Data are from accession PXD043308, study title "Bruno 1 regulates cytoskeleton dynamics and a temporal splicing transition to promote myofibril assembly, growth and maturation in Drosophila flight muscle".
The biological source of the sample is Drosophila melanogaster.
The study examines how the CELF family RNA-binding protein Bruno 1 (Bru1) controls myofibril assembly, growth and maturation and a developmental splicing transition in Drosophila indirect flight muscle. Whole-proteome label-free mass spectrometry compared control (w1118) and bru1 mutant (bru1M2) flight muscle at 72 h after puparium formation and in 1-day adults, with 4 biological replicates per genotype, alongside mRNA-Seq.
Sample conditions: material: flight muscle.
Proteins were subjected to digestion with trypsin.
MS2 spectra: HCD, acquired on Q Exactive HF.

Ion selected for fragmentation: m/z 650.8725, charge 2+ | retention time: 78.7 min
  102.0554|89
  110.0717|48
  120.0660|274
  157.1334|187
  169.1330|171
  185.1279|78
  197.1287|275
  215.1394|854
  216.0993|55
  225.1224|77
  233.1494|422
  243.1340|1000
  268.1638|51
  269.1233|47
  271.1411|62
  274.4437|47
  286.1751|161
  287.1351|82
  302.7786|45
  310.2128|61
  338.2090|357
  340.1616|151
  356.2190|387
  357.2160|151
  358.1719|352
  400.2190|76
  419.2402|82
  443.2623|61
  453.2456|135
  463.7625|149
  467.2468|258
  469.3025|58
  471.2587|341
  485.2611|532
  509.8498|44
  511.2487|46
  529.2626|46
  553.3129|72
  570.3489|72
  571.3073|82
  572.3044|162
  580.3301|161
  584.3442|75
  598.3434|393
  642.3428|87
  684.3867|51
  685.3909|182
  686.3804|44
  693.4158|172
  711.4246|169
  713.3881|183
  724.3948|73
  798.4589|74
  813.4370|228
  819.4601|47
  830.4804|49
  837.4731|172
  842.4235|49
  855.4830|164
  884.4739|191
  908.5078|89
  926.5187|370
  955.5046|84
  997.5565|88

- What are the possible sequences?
  ELIEIISGAAALT
Probability correct: 99%

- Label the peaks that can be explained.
  y1 at 120.07, y2 at 233.15, b2 at 243.13, b3 at 356.22, b4 at 485.26, b5 at 598.34, b6 at 711.42, b7 at 798.46, b8 at 855.48, b9 at 926.52, b10 at 997.56, y3-H2O at 286.18, y4-H2O at 357.22, y7-H2O at 572.30, y8-H2O at 685.39, b2-H2O at 225.12, b3-H2O at 338.21, b4-H2O at 467.25, b5-H2O at 580.33, b6-H2O at 693.42, b8-H2O at 837.47, b9-H2O at 908.51, a1 at 102.06, a2 at 215.14, a5 at 570.35, internal AL-CO at 157.13, internal AL at 185.13, internal SGA at 216.10, internal GAAA at 271.14, internal SGAA at 287.14, internal LIEI at 469.30

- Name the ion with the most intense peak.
  Peak m/z 243.1340 -> b2: the first 2 residues (EL), charge 1+.